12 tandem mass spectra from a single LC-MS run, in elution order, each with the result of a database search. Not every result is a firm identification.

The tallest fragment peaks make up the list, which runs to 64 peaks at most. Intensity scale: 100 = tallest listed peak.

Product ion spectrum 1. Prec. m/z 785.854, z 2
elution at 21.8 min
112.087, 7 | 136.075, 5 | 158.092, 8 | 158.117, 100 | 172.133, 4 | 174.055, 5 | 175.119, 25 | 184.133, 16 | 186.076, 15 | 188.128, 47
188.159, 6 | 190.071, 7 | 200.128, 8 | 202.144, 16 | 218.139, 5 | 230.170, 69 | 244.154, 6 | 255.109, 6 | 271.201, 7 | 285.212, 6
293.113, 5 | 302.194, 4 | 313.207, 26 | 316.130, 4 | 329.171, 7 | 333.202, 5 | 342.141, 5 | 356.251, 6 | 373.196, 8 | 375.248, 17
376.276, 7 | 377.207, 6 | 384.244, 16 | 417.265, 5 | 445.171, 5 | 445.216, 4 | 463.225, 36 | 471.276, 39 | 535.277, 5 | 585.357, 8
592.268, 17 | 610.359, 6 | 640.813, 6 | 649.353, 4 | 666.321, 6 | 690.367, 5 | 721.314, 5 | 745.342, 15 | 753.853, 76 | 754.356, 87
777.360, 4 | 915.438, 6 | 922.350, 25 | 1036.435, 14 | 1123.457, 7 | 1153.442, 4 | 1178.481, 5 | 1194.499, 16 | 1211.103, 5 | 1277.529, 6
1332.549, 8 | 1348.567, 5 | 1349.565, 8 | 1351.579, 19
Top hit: (+229.16)-M(+15.99)ASPW(+31.99)EESSNR (highly likely, 90%)
What each peak is: 754.356 [prec-CH4SO^2 M+1] | 753.853 [prec-CH4SO^2] | 230.170 [cleaved tag] | 471.276 [b3-CH4SO] | 463.225 [y4] | 175.119 [y1] | 922.350 [y7-NH3] | 592.268 [y5] | 384.244 [b2-CH4SO] | 1194.499 [y10] | 1036.435 [y8] | 158.092 [y1-NH3] | 1123.457 [y9] | 112.087 [immonium R-NH3] | 377.207 [b1] | 915.438 [b6-CH4SO] | 535.277 [b3] | 721.314 [y6] | 445.216 [y4-H2O]

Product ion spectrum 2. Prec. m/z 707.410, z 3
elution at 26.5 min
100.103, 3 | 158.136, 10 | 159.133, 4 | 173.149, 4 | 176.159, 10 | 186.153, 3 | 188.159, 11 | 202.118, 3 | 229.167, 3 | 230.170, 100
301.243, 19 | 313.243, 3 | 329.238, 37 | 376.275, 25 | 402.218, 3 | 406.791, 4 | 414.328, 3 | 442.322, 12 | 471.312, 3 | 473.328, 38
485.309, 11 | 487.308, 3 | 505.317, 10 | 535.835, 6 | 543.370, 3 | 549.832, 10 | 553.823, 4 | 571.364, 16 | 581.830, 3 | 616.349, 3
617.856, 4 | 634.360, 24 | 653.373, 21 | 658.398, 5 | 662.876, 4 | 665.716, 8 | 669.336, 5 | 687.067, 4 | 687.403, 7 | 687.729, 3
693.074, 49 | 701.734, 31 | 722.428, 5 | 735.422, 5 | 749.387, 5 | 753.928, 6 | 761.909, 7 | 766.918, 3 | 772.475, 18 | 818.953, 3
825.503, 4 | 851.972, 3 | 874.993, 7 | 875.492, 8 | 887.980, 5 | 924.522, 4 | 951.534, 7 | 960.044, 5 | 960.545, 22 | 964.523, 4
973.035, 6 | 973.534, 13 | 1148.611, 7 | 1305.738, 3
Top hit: (+229.16)-VIESRAQK(+229.16)DEEK(+229.16) as its M+1 isotope (about even, 55%); alternatively (+229.16)-VIESRAQ(+0.98)K(+229.16)DEEK(+229.16) (less likely, 35%)
What each peak is (best match): 230.170 [cleaved tag] | 329.238 [b1] | 376.275 [y1] | 634.360 [y3] | 653.373 [y7^2] | 301.243 [a1] | 571.364 [b3] | 442.322 [b2] | 505.317 [y2] | 658.398 [b4] | 749.387 [y4] | 553.823 [y5^2] | 617.856 [y6^2] | 1305.738 [y7] | 616.349 [y3-H2O] | 487.308 [y2-H2O] | 414.328 [a2] | 543.370 [a3]

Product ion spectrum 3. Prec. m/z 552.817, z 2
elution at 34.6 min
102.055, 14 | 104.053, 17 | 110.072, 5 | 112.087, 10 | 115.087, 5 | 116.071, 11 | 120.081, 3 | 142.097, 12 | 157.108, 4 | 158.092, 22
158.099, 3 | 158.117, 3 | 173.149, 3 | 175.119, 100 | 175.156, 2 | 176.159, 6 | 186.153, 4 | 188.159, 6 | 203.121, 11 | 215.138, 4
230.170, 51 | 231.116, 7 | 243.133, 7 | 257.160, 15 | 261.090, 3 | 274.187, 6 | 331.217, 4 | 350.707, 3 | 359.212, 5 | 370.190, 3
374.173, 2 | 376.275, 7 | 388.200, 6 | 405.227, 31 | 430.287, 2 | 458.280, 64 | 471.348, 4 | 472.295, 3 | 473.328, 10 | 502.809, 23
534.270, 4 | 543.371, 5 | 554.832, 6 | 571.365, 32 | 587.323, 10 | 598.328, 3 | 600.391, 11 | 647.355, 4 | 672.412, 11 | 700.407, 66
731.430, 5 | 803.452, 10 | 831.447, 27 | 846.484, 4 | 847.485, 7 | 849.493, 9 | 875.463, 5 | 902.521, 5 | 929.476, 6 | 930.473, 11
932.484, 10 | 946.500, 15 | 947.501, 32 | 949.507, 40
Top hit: (+229.16)-IDLYD(-18.01)VR (highly likely, 90%)
What each peak is: 175.119 [y1] | 458.280 [b2] | 230.170 [cleaved tag] | 571.365 [b3] | 831.447 [b5] | 158.092 [y1-NH3] | 257.160 [y2-NH3] | 803.452 [a5] | 112.087 [immonium R-NH3] | 274.187 [y2] | 543.371 [a3] | 157.108 [y1-H2O] | 534.270 [y4] | 647.355 [y5] | 374.173 [int(LYD(-18.01))] | 430.287 [a2]

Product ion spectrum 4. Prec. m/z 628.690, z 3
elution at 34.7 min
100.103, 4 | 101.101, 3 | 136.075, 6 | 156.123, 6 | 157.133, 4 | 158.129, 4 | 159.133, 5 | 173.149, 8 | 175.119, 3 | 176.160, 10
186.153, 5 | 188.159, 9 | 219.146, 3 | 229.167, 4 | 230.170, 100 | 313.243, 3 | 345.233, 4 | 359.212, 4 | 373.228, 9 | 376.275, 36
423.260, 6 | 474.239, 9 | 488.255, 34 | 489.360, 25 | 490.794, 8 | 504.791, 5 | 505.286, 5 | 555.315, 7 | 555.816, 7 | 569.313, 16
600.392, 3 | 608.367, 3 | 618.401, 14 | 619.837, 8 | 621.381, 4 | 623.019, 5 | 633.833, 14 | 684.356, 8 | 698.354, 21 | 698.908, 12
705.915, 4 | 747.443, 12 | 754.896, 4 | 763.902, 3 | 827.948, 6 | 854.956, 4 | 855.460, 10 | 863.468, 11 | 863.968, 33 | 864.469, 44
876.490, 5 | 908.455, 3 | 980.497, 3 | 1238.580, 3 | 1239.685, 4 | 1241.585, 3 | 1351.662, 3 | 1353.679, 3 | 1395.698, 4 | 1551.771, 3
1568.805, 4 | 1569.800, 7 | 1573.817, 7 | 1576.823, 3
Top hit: (+229.16)-E(+14.02)DK(+229.16)YEEEIK(+229.16) (more likely than not, 80%); alternatively (+229.16)-ED(+14.02)K(+229.16)YEEEIK(+229.16) (less likely, 10%)
What each peak is (best match): 230.170 [cleaved tag] | 376.275 [y1] | 488.255 [b2] | 489.360 [y2] | 698.354 [b7^2] | 569.313 [b5^2] | 633.833 [b6^2] | 618.401 [y3] | 747.443 [y4] | 698.908 [y7^2] | 373.228 [b1] | 423.260 [b3^2] | 136.075 [immonium Y] | 504.791 [b4^2] | 623.019 [prec-NH3^3] | 876.490 [y5] | 754.896 [b8^2] | 345.233 [a1] | 1395.698 [b7] | 600.392 [y3-H2O]

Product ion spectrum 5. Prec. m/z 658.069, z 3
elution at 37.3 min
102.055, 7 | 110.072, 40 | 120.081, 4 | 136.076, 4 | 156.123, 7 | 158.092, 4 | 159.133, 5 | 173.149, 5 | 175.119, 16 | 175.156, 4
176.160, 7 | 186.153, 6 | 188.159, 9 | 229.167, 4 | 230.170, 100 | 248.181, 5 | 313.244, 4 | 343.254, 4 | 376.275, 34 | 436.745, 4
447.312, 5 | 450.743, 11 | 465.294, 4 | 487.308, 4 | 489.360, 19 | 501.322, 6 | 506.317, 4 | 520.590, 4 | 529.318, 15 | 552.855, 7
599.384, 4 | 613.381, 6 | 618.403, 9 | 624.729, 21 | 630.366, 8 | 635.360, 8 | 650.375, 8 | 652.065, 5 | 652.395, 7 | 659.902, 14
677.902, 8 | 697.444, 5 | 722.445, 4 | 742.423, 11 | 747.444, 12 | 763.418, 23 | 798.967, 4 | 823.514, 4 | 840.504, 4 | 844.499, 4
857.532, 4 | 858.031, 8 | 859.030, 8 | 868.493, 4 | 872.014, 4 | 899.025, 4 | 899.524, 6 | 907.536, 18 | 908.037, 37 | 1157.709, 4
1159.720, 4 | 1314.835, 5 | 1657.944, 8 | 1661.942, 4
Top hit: (+229.16)-AK(+100.02)EPIK(+229.16)EELK(+229.16) (highly likely, 90%)
What each peak is: 230.170 [cleaved tag] | 376.275 [y1] | 489.360 [y2] | 529.318 [b2] | 747.444 [y4] | 742.423 [b8^2] | 618.403 [y3] | 630.366 [a3] | 677.902 [b7^2] | 102.055 [immonium E] | 652.395 [prec-NH3^3] | 552.855 [y5^2] | 501.322 [a2] | 613.381 [b6^2] | 652.065 [prec-H2O^3] | 1314.835 [y7] | 697.444 [int(EPIK(+229.16))] | 798.967 [b9^2] | 868.493 [b5] | 722.445 [y8^2] | 840.504 [a5]

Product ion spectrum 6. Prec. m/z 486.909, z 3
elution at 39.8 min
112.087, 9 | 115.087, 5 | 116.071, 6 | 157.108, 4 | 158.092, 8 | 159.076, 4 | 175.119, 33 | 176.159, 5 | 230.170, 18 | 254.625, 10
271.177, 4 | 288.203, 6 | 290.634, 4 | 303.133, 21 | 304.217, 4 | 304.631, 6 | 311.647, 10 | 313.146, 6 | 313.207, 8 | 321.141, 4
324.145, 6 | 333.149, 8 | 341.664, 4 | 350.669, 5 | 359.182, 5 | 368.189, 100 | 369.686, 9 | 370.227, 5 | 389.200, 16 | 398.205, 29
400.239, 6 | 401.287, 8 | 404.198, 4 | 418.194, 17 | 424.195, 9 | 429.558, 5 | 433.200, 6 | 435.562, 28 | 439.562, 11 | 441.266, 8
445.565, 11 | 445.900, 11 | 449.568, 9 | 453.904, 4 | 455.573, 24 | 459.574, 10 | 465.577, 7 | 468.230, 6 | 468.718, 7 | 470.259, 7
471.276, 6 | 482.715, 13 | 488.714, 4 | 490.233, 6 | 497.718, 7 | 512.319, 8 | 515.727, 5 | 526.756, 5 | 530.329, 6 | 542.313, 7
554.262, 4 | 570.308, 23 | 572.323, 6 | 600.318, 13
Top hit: (+229.16)-M(+15.99)SAEINEIIR with a calcium ion in place of two protons (+37.947 Da); the site is not settled (highly likely, 90%)
What each peak is: 175.119 [y1] | 398.205 [y6^2] | 230.170 [cleaved tag] | 389.200 [y6-H2O^2] | 600.318 [b4-CH4SO] | 112.087 [immonium R-NH3] | 333.149 [y5-NH3^2] | 401.287 [y3] | 158.092 [y1-NH3] | 465.577 [prec-CH4SO^3] | 471.276 [b3-CH4SO] | 288.203 [y2] | 400.239 [b2-CH4SO] | 341.664 [y5^2] | 157.108 [y1-H2O] | 271.177 [y2-NH3]

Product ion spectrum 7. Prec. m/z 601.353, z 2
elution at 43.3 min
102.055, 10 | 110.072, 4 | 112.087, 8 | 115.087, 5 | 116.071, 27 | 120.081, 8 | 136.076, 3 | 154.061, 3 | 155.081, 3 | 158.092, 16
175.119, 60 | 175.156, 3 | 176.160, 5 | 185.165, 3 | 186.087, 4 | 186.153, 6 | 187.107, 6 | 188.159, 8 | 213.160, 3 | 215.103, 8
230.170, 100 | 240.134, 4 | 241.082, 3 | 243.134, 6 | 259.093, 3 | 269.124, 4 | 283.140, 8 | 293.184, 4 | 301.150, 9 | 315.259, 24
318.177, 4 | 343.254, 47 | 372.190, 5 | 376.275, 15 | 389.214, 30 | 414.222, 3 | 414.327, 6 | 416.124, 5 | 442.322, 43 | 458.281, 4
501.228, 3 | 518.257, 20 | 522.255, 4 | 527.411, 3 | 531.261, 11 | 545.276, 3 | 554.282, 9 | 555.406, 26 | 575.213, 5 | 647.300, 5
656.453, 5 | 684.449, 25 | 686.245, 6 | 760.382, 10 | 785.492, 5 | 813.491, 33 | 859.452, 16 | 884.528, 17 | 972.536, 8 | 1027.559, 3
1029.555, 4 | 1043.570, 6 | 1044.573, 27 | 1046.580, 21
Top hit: (+229.16)-LVIEEAE(+14.02)R (highly likely, 90%)
What each peak is: 230.170 [cleaved tag] | 175.119 [y1] | 343.254 [b1] | 442.322 [b2] | 813.491 [b5] | 389.214 [y3] | 555.406 [b3] | 684.449 [b4] | 315.259 [a1] | 518.257 [y4] | 884.528 [b6] | 859.452 [y7] | 158.092 [y1-NH3] | 102.055 [immonium E] | 760.382 [y6] | 301.150 [y2-NH3] | 112.087 [immonium R-NH3] | 215.103 [int(AE(+14.02))] | 187.107 [int(AE(+14.02)-CO)] | 414.327 [a2] | 243.134 [int(IE)] | 656.453 [a4] | 372.190 [y3-NH3] | 647.300 [y5] | 785.492 [a5] | 318.177 [y2] | 213.160 [int(VI)] | 259.093 [int(EE)] | 501.228 [y4-NH3] | 527.411 [a3] | 241.082 [int(EE-H2O)] | 185.165 [int(VI-CO)]

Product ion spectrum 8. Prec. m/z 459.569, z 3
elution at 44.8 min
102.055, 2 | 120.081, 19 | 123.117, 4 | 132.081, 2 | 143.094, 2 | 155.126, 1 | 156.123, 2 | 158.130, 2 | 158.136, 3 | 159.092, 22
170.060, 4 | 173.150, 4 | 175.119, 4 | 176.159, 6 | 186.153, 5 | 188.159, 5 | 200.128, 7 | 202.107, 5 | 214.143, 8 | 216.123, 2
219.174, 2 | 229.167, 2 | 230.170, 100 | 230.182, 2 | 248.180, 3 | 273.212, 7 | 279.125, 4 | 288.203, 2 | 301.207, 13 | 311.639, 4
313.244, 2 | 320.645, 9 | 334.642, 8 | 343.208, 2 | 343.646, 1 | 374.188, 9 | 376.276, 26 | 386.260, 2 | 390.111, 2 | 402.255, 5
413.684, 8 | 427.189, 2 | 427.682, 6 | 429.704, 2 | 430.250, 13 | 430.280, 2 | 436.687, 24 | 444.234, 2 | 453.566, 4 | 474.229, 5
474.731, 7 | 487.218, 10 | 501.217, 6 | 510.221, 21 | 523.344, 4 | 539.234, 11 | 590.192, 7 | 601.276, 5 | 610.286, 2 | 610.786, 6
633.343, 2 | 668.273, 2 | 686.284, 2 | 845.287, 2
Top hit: unknown

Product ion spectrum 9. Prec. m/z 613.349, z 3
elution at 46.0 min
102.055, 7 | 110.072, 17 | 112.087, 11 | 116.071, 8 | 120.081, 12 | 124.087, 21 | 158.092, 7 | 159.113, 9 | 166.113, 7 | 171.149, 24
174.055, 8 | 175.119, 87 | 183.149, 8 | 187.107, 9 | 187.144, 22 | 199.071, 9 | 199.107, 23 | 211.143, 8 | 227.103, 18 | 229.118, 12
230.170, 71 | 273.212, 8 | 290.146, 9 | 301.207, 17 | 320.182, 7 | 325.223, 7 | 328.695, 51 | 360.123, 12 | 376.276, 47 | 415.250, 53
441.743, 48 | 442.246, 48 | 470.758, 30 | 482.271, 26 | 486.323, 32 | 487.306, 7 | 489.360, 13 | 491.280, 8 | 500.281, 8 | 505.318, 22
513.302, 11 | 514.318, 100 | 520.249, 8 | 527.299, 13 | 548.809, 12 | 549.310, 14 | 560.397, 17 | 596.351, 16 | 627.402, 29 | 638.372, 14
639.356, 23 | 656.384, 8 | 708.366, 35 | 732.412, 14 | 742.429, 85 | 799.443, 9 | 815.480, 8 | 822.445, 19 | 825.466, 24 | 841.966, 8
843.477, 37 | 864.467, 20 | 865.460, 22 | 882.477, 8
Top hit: (+229.16)-ANVIDTIPEPLRDR (almost certain, 99%)
What each peak is: 514.318 [b3] | 175.119 [y1] | 742.429 [b5] | 230.170 [cleaved tag] | 415.250 [b2] | 328.695 [y5^2] | 442.246 [y11^3] | 441.743 [y7^2] | 843.477 [b6] | 708.366 [int(PEPLRD)] | 486.323 [a3] | 627.402 [b4] | 482.271 [int(PLRD)] | 825.466 [b6-H2O] | 199.107 [int(PE-CO)] | 639.356 [y5-NH3] | 865.460 [y7-NH3] | 864.467 [y7-H2O] | 227.103 [int(PE)] | 301.207 [b1] | 549.310 [y9^2 M+1] | 638.372 [y5-H2O] | 229.118 [int(ID)] | 548.809 [y9^2] | 112.087 [immonium R-NH3] | 290.146 [y2] | 882.477 [y7] | 183.149 [int(IP-CO)] | 656.384 [y5] | 815.480 [a6] | 273.212 [a1] | 211.143 [int(IP)] | 102.055 [immonium E] | 158.092 [y1-NH3] | 320.182 [y5-NH3^2]

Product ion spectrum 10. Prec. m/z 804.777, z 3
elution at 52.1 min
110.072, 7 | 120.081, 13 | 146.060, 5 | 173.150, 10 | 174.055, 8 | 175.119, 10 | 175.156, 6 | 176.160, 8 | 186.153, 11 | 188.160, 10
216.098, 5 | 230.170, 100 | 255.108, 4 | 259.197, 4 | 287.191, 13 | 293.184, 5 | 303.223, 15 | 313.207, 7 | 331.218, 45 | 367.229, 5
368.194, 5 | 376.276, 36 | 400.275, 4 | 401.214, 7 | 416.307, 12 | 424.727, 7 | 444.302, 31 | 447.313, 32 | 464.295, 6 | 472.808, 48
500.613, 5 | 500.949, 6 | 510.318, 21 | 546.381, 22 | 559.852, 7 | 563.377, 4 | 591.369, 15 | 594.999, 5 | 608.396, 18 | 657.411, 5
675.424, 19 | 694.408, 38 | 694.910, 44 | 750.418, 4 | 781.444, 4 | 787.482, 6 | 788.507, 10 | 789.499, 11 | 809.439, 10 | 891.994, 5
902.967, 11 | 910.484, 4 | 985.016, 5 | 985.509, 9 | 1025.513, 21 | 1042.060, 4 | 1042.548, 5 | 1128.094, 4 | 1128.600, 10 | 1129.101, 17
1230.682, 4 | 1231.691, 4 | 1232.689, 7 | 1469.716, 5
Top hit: (+229.16)-TIFW(+31.99)TDSQLDRIEVAK(+229.16) (highly likely, 90%)
What each peak is: 230.170 [cleaved tag] | 472.808 [y6^2] | 331.218 [b1] | 694.910 [y10^2 M+1] | 694.408 [y10^2] | 376.276 [y1] | 447.313 [y2] | 444.302 [b2] | 546.381 [y3] | 1025.513 [b6] | 675.424 [y4] | 591.369 [b3] | 303.223 [a1] | 120.081 [immonium F] | 416.307 [a2] | 902.967 [y13-NH3^2] | 788.507 [y5] | 809.439 [b4] | 464.295 [y6-NH3^2] | 216.098 [int(SQ)] | 985.016 [y14^2] | 657.411 [y4-H2O] | 910.484 [b5] | 781.444 [a4] | 563.377 [a3]

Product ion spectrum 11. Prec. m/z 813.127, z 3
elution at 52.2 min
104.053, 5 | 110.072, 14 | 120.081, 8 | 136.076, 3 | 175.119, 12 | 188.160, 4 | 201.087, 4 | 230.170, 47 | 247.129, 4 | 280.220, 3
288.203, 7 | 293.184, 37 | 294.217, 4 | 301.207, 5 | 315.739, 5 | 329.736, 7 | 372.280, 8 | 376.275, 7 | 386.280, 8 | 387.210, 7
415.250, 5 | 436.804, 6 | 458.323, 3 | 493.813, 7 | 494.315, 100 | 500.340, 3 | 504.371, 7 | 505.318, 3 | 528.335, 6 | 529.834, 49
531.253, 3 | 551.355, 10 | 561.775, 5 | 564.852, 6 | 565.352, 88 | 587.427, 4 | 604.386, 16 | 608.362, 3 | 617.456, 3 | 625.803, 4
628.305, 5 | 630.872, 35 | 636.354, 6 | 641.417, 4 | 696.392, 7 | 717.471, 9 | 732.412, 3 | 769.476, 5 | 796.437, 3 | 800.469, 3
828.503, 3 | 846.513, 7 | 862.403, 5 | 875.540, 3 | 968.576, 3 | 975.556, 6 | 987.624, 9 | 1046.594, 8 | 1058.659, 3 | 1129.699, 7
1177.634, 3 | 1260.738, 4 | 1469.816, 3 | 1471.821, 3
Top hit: (+229.16)-K(+229.16)AITDAAMMAEELK(+100.02)K(+229.16) (highly likely, 90%)
What each peak is: 494.315 [b5^2] | 565.352 [b7^2] | 529.834 [b6^2] | 230.170 [cleaved tag] | 630.872 [b8^2] | 604.386 [y2] | 717.471 [y3] | 987.624 [b5] | 1046.594 [y6] | 386.280 [b3^2] | 376.275 [y1] | 696.392 [b9^2] | 329.736 [b2^2] | 846.513 [y4] | 1129.699 [b7] | 975.556 [y5] | 436.804 [b4^2] | 415.250 [y4-NH3^2] | 104.053 [immonium M] | 201.087 [int(AE)] | 294.217 [b1^2] | 587.427 [b1] | 1260.738 [b8] | 1177.634 [y7] | 1058.659 [b6] | 796.437 [b11^2] | 828.503 [y4-H2O]

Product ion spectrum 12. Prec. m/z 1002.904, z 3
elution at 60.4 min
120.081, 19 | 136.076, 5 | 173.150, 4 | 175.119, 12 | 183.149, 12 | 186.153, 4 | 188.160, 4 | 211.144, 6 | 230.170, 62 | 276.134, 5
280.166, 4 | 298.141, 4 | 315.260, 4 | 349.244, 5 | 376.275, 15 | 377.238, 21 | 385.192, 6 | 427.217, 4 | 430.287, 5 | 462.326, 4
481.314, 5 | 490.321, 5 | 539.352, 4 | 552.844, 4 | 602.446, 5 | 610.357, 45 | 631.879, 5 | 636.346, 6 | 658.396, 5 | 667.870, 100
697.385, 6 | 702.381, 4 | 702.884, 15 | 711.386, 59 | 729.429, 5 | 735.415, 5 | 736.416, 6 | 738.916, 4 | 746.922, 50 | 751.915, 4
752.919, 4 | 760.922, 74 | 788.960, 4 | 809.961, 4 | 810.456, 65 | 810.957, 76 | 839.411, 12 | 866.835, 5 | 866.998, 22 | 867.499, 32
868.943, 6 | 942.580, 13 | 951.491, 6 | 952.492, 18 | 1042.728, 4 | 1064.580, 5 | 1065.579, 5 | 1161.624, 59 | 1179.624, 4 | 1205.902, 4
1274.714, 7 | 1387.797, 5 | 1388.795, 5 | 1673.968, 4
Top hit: (+229.16)-FLNK(+229.16)E(+14.02)DDSVVLIPLSEVFQVSR (highly likely, 85%)
What each peak is: 667.870 [b7^2] | 810.957 [b10^2 M+1] | 760.922 [b9^2] | 810.456 [b10^2] | 230.170 [cleaved tag] | 1161.624 [y10] | 711.386 [b8^2] | 610.357 [b6^2] | 867.499 [b11^2 M+1] | 866.998 [b11^2] | 377.238 [b1] | 120.081 [immonium F] | 183.149 [int(IP-CO)] | 175.119 [y1] | 1274.714 [y11] | 636.346 [y5] | 211.144 [int(IP)] | 951.491 [y8] | 1065.579 [y9 M+1] | 349.244 [a1] | 276.134 [int(FQ)] | 1388.795 [y12 M+1] | 735.415 [y6] | 490.321 [b2] | 1387.797 [y12] | 1064.580 [y9] | 481.314 [b4^2] | 427.217 [int(PLSE)] | 552.844 [b5^2] | 751.915 [b9-H2O^2] | 702.381 [b8-H2O^2] | 462.326 [a2]

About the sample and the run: Biological source: Mus musculus. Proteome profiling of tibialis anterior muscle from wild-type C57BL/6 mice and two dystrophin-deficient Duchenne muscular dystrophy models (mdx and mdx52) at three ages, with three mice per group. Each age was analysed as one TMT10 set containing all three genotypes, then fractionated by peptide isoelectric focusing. Experimental condition: strain: C57BL/6 background; material: tibialis anterior muscle; health: mixed: healthy and Duchenne muscular dystrophy models; multiplexed genotypes: wild type, mdx, mdx52 (3 mice each); fraction: IEF fraction 50. Peptides were produced with trypsin as the protease. The measurements used Q Exactive as the mass spectrometer and HCD for fragmentation.